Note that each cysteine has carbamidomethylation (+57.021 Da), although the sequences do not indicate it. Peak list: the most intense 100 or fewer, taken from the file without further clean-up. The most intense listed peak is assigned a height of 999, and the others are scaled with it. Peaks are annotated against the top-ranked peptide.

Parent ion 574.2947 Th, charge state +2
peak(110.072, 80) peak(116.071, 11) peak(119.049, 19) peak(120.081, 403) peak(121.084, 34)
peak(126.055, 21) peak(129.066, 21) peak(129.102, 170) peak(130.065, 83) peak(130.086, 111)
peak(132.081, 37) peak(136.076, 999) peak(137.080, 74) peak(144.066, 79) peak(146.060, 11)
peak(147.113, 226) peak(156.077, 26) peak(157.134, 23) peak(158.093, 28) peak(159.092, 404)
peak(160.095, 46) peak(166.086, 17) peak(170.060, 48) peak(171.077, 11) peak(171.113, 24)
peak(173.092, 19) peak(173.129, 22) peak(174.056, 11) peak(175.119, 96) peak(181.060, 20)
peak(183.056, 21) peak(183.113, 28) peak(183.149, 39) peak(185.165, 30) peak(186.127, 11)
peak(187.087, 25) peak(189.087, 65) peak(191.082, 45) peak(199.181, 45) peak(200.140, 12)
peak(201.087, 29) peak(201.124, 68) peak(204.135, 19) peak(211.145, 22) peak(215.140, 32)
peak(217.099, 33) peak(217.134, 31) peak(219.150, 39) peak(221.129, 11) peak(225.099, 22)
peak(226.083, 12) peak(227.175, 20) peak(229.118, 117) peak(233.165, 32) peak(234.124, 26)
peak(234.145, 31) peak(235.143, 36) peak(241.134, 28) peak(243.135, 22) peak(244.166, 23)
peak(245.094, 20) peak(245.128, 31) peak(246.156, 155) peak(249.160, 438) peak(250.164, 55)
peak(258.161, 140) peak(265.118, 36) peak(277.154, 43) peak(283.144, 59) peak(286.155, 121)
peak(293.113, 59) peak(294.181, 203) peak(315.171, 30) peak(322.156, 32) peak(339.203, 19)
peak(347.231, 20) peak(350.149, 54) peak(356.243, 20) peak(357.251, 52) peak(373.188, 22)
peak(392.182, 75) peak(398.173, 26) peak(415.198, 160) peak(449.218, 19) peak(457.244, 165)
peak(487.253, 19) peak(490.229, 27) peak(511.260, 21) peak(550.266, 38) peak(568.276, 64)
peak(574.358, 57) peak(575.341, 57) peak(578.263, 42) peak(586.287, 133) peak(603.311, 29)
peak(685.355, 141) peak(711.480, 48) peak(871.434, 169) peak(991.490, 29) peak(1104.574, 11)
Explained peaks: 147.113: y1 +K | 294.181: y2 +F | 457.244: y3 +Y | 586.287: y4 +E | 685.355: y5 +V | 871.434: y6 +W | 277.154: b2 +LY | 129.102: y1-H2O | 130.086: y1-NH3 | 568.276: y4-H2O | 249.160: a2 | 201.124: int. VE-CO | 229.118: int. VE | 258.161: int. WV-CO | 265.118: int. EY-CO | 286.155: int. WV | 293.113: int. EY | 322.156: int. YW-CO | 350.149: int. YW | 392.182: int. VEY | 415.198: int. WVE | 449.218: int. YWV | 578.263: int. YWVE | 120.081: Imm-F | 136.076: Imm-Y | 159.092: Imm-W | 121.084: Imm-F isotope | 137.080: Imm-Y isotope | 160.095: Imm-W isotope | 250.164: a2 isotope
Peptide candidates:
#1 LYWVEYFK (confidence 0.99)
Chemical formula: C60H78N10O13; Precursor error: -0.1 ppm; Bonds covered: 6 of 7; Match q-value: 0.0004; Protein: Fatty acyl-CoA reductase (LOC118280219, A0A9R0DIY4); Position in protein: 431-438; Protein's organism: Spodoptera frugiperda; Neutral mass: 1146.575 Da

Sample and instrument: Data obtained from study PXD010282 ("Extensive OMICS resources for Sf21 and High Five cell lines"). The study's record names Spodoptera frugiperda and Trichoplusia ni. The digest was prepared with trypsin. Charge deconvolution was applied to those fragments whose charge was readable.